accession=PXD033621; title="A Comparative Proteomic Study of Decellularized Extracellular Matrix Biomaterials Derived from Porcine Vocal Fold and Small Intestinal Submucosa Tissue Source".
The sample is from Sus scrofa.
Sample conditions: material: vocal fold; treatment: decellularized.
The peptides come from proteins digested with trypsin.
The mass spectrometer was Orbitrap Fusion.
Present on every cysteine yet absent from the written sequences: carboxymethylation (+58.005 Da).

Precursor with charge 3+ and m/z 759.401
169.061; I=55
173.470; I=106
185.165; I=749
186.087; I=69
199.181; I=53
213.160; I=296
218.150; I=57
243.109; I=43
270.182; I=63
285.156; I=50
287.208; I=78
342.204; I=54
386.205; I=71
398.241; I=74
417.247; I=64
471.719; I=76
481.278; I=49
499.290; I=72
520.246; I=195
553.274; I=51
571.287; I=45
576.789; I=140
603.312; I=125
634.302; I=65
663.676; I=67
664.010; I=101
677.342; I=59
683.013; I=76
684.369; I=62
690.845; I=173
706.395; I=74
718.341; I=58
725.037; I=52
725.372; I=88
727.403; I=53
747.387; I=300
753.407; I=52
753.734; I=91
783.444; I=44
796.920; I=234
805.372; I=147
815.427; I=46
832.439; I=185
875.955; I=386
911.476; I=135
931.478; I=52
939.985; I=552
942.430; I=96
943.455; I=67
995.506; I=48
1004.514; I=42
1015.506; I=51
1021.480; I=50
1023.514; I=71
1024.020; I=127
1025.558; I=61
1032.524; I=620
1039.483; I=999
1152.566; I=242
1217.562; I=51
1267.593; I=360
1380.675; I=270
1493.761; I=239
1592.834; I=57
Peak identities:
185.165: a2
186.087: internal GQ
213.160: b2
218.150: y2
243.109: internal GQG
270.182: b3
285.156: internal VGQ
342.204: internal LLD
398.241: b4
417.247: y4
471.719: y9²⁺
520.246: y10²⁺
576.789: y11²⁺
603.312: y6
634.302: y12²⁺
684.369: b8
690.845: y13²⁺
718.341: y7
747.387: y14²⁺
753.407: prec-H2O³⁺
753.734: prec-NH3³⁺
783.444: b9
796.920: y15²⁺
805.372: y8
832.439: y16²⁺
875.955: y17²⁺
911.476: y18²⁺
931.478: y19-NH3²⁺
939.985: y19²⁺
942.430: y9
995.506: y20-NH3²⁺
1021.480: y10-H2O
1023.514: y21-H2O²⁺
1024.020: y21-NH3²⁺
1032.524: y21²⁺
1039.483: y10
1152.566: y11
1267.593: y12
1380.675: y13
1493.761: y14
1592.834: y15
Interpretation: LVGQGASAVLLDLPHSDGEAQAK (confident, 99%)
Mods: none
Formula: C98H162N28O34
Monoisotopic mass: 2275.1808 Da
Backbone bonds with an ion: 18 of 22
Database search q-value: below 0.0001
From protein: 3-hydroxyacyl-CoA dehydrogenase type-2 (HSD17B10, A0A8D1WB63)
Protein positions: 62-84
Observed mass: 2275.181 Da